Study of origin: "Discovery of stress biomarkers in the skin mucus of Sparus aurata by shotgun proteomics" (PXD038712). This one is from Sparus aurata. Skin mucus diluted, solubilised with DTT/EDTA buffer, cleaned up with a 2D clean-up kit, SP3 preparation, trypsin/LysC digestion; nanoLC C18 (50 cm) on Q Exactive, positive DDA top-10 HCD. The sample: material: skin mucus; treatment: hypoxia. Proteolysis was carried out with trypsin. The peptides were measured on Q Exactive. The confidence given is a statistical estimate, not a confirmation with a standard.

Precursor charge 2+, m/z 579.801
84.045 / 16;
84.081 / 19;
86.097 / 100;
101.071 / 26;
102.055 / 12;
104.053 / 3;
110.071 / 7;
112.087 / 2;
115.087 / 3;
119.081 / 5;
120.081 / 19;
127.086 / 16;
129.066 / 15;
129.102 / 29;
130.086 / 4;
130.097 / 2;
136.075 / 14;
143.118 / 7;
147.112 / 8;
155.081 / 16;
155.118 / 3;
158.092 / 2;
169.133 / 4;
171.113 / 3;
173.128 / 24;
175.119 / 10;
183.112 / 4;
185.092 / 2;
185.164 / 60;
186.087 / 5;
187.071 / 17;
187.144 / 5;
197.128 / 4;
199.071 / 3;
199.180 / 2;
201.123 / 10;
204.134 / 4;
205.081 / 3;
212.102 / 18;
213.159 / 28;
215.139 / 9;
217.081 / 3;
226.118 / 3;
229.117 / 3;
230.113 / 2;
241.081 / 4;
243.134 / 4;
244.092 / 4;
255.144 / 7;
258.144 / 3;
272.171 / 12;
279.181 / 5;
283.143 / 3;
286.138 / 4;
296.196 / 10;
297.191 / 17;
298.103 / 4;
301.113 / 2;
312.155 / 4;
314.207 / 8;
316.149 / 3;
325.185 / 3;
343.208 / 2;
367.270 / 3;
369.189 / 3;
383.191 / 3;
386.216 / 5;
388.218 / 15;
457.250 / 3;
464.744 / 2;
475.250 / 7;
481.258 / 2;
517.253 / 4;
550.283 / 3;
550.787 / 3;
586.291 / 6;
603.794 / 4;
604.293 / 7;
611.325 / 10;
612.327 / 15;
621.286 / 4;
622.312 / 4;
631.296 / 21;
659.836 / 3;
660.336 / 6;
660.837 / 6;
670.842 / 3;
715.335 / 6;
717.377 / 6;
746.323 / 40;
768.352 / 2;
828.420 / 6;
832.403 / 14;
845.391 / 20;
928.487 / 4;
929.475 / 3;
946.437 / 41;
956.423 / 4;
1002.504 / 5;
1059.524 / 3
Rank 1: VLTVDNMNPR
Confidence: firm
Molecular formula: C48H83N15O16S
Theoretical neutral mass: 1157.5863 Da
Bond coverage: 9 of 9
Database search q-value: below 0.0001
Measured neutral mass: 1157.587 Da
Order not shown by the fragments: none
Fragment annotation: 86.097 (imm L/I), 104.053 (imm M), 112.087 (imm R-NH3), 158.092 (y1-NH3), 175.119 (y1), 185.164 (a2), 213.159 (b2), 255.144 (y2-NH3), 272.171 (y2), 296.196 (b3-H2O), 314.207 (b3), 316.149 (y5^2), 369.189 (y3-NH3), 386.216 (y3), 517.253 (y4), 631.296 (y5), 746.323 (y6), 845.391 (y7), 946.437 (y8), 1059.524 (y9)